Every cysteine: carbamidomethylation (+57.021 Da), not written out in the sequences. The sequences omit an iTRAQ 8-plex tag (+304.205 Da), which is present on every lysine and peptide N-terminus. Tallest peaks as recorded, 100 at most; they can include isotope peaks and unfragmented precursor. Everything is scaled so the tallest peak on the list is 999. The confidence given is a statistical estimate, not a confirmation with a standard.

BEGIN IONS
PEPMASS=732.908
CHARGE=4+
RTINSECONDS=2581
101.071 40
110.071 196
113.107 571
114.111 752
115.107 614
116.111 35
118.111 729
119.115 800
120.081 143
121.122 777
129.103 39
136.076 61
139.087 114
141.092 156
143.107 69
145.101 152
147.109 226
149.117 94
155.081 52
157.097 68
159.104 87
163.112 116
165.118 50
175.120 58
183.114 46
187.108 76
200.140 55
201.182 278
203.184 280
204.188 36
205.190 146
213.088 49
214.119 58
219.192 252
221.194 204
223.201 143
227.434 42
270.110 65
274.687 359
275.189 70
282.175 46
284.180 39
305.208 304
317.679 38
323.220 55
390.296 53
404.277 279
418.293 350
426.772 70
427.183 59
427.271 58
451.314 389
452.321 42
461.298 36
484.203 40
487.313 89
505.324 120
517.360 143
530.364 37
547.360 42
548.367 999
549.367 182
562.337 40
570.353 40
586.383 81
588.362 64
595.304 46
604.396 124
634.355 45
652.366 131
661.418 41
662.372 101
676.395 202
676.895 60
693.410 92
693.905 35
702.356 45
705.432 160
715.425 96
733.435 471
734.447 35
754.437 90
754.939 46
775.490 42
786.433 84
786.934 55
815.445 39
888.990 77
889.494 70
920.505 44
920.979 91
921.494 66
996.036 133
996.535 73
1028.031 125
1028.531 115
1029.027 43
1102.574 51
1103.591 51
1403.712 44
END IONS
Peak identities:
548.367,y2+
119.115,reporter
121.122,reporter
114.111,reporter
118.111,reporter
115.107,reporter
113.107,reporter
451.314,y1+
274.687,y2++
418.293,b1+
305.208,cleaved tag
549.367,y2+ isotope
652.366,b3+
1028.031,b14++
505.324,b2+
1028.531,b14++ isotope
693.410,b7++
920.979,b12++
487.313,b2-H2O+
786.433,b9++
275.189,y2++ isotope
588.362,b3-CH4SO+
786.934,b9++ isotope
390.296,a1+
634.355,b3-H2O+
920.505,PGFKGE internal
1029.027,b14++ 2nd isotope
452.321,y1+ isotope
775.490,y4+
116.111,reporter
734.447,PGFK internal
Possible identities:
#1 ISM[Oxidation]PGFKGEGPDVDVNLPK (99%)
Modified residues: oxidation on M3
Elemental formula: C110[13C]21H214N31[15N]3O38S
Matched intensity: 55%
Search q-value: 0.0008
Organism: Capra hircus
Precursor neutral mass: 2927.603 Da
Residues whose order the peaks leave open: P4-K7, G8-E9, G10-D12, V13-D14, N16-L17

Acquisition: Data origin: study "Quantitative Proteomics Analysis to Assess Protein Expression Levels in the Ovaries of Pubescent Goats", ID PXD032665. Sample from Capra hircus. Sample conditions: strain: Anhui white goat; material: ovary; itraq mix: prepubertal and pubertal ovaries. Protease for the digest: trypsin. Spectrometer: Q Exactive HF.